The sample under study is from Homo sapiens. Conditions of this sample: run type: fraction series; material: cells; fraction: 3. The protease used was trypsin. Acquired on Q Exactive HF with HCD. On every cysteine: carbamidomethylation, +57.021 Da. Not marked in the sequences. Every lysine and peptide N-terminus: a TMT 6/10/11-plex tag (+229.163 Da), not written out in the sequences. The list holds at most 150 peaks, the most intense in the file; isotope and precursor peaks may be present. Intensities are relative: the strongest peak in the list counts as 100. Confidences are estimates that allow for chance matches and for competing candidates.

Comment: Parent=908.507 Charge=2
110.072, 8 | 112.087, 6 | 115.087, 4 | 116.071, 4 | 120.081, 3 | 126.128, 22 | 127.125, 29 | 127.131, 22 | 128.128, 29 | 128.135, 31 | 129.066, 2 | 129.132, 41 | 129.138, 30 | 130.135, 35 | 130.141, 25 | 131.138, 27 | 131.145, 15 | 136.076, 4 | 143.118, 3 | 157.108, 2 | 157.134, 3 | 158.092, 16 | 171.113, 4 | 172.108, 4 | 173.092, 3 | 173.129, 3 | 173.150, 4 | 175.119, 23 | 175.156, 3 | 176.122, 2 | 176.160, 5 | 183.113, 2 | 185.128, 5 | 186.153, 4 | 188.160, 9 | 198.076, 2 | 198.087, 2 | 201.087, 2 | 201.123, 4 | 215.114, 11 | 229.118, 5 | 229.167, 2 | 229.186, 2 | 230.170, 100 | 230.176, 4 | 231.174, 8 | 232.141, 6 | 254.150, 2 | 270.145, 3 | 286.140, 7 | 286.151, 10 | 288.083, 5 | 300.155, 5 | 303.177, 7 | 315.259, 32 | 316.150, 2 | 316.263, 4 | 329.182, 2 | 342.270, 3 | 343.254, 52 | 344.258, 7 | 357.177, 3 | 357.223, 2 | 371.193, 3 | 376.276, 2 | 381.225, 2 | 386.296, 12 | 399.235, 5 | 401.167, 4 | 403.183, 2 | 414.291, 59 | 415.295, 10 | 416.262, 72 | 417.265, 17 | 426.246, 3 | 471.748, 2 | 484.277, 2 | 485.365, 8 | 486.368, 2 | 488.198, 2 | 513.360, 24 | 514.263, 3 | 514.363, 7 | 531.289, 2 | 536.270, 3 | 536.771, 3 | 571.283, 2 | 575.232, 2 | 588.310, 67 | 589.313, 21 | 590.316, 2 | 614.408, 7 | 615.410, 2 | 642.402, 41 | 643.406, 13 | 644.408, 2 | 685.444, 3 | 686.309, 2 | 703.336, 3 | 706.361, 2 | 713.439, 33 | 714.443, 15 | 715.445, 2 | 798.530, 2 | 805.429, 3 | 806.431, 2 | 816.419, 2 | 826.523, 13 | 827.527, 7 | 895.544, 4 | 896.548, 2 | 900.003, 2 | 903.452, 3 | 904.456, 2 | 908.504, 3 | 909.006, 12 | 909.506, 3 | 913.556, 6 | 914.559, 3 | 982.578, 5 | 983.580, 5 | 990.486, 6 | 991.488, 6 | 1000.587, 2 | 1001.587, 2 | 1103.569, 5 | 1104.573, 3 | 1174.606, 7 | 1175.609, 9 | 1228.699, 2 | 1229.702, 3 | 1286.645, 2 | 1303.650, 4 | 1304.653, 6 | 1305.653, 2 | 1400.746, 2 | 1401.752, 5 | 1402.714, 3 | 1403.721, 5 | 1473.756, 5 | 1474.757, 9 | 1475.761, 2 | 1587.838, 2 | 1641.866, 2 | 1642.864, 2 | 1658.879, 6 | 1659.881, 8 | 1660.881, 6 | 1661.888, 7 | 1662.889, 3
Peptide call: LAVEALSSLDGDLAGR, confident, 99%
Chemical formula: C75[13C]4H135N20[15N]O27
Backbone bonds with an ion: 15 of 15
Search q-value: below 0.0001
Source protein: Creatine kinase B-type (CKB, P12277)
Taxon: Homo sapiens
Order taken from the database: none
Fragment matches: imm R-NH3 at 112.087 | reporter ion at 126.128 | reporter ion at 127.125 | reporter ion at 127.131 | reporter ion at 128.128 | reporter ion at 128.135 | AG internal at 129.066 | reporter ion at 129.132 | reporter ion at 129.138 | reporter ion at 130.135 | reporter ion at 130.141 | reporter ion at 131.138 | reporter ion at 131.145 | AV-CO internal at 143.118 | y1-H2O at 157.108 | AL-CO internal at 157.134 | y1-NH3 at 158.092 | AV internal at 171.113 | EA-CO internal at 173.092 | LS-CO internal at 173.129 | y1 at 175.119 | y1 isotope at 176.122 | LS-H2O internal at 183.113 | AL internal at 185.128 | EA internal at 201.087 | LS internal at 201.123 | y2-NH3 at 215.114 | VE internal at 229.118 | whole tag at 230.170 | whole tag isotope at 231.174 | y2 at 232.141 | LDG internal at 286.140 | y3-NH3 at 286.151 | DGD internal at 288.083 | AVE internal at 300.155 | y3 at 303.177 | a1 at 315.259 | SLD internal at 316.150 | a1 isotope at 316.263 | b1 at 343.254 | b1 isotope at 344.258 | GDLA internal at 357.177 | AVEA internal at 371.193 | a2 at 386.296 | y4-NH3 at 399.235 | LDGD internal at 401.167 | SSLD internal at 403.183 | b2 at 414.291 | b2 isotope at 415.295 | y4 at 416.262 | y4 isotope at 417.265 | a3 at 485.365 | a3 isotope at 486.368 | b3 at 513.360 | y5-NH3 at 514.263 | b3 isotope at 514.363 | y5 at 531.289 | y6-NH3 at 571.283 | y6 at 588.310 | y6 isotope at 589.313 | y6 2nd isotope at 590.316 | a4 at 614.408 | a4 isotope at 615.410 | b4 at 642.402 | b4 isotope at 643.406 | b4 2nd isotope at 644.408 | a5 at 685.444 | y7-NH3 at 686.309 | y7 at 703.336 | b5 at 713.439 | b5 isotope at 714.443 | b5 2nd isotope at 715.445 | a6 at 798.530 | y8 at 816.419 | b6 at 826.523 | b6 isotope at 827.527 | b7-H2O at 895.544 | b7-H2O isotope at 896.548 | y9 at 903.452 | y9 isotope at 904.456 | p++ at 908.504 | b7 at 913.556 | b7 isotope at 914.559 | b8-H2O at 982.578 | b8-H2O isotope at 983.580 | y10 at 990.486 | y10 isotope at 991.488 | b8 at 1000.587 | b8 isotope at 1001.587 | y11 at 1103.569 | y11 isotope at 1104.573 | y12 at 1174.606 | y12 isotope at 1175.609 | b10 at 1228.699 | b10 isotope at 1229.702 | y13 at 1303.650 | y13 isotope at 1304.653 | y13 2nd isotope at 1305.653 | b12 at 1400.746 | y14 at 1402.714 | y15 at 1473.756